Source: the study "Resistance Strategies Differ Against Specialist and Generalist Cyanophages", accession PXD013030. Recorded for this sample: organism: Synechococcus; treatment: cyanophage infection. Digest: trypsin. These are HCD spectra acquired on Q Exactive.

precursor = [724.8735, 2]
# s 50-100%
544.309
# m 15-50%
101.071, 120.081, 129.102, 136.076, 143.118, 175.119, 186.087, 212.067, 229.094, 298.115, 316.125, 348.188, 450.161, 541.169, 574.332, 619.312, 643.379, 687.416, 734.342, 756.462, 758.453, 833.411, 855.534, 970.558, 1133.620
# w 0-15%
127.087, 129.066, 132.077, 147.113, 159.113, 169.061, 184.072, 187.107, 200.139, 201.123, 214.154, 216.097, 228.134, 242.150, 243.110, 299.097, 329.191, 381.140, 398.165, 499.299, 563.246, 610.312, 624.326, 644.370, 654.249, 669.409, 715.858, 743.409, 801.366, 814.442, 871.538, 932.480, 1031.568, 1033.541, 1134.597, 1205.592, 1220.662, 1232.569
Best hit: NNSYDVIVPVSGGK
Confidence: almost certain, 99%
Chemical formula: C63H101N17O22; Theoretical neutral mass: 1447.7307 Da; Precursor error: +1.2 ppm; Intensity explained: 38%; Neutral mass: 1447.732 Da; Residues whose order the peaks leave open: P9-V10, S11-G13
Ion assignments: y1 147.113, y4 348.188, y6 544.309, y7 643.379, y8 756.462, y9 855.534, y10 970.558, y11 1133.620, y12 1220.662, b2 229.094, b3 316.125, y1-H2O 129.102, y2-NH3 187.107, b2-NH3 212.067, b3-H2O 298.115, b3-NH3 299.097, imm Y 136.076